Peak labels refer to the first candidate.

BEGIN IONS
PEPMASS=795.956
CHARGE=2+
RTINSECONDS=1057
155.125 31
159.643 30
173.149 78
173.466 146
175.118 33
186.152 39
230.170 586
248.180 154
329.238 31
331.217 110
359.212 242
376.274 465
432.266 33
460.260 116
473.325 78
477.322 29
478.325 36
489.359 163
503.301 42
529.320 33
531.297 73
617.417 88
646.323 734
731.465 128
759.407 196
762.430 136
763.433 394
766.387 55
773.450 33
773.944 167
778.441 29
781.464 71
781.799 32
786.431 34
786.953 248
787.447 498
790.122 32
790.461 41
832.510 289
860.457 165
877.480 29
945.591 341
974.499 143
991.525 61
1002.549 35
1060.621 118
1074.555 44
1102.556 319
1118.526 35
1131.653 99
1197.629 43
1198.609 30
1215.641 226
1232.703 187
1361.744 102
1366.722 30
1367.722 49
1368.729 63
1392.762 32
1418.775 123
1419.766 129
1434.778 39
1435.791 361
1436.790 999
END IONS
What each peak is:
m/z 376.274: y1+
m/z 489.359: y2+
m/z 617.417: y3+
m/z 731.465: y4+
m/z 832.510: y5+
m/z 945.591: y6+
m/z 1060.621: y7+
m/z 1131.653: y8+
m/z 1232.703: y9+
m/z 359.212: b1+
m/z 460.260: b2+
m/z 531.297: b3+
m/z 646.323: b4+
m/z 759.407: b5+
m/z 860.457: b6+
m/z 974.499: b7+
m/z 1102.556: b8+
m/z 1215.641: b9+
m/z 1197.629: b9-H2O+
m/z 1198.609: b9-NH3+
m/z 331.217: a1+
m/z 432.266: a2+
m/z 503.301: a3+
m/z 1074.555: a8+
m/z 786.953: prec-H2O++
m/z 787.447: prec-NH3++
m/z 230.170: intact tag
Leading candidate: [TMT6plex]-ETADITNQIK[TMT6plex]
Est. probability: 99%
Modified residues: a TMT 6/10/11-plex tag on the N-terminus and a TMT 6/10/11-plex tag on K10
Elemental formula: C63[13C]8H121N15[15N]2O23
Calculated mass: 1589.9030 Da
Intensity explained: 60%
Bonds covered: 9 of 9
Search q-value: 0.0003
Taxon: Chaetomium thermophilum
Order not fixed by the main ion series: none

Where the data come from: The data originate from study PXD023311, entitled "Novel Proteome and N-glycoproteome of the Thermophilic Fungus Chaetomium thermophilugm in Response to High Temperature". Taxonomy: Thermochaetoides thermophila. Conditions of this sample: strain: CGMCC 3.17990; material: mycelium; medium: CCM medium; time: 3 days growth; temperature: 30, 50 and 55 °C mixed in one TMT set; fraction: 13. Digestion enzyme: trypsin. Run on Q Exactive Plus, fragmented with HCD.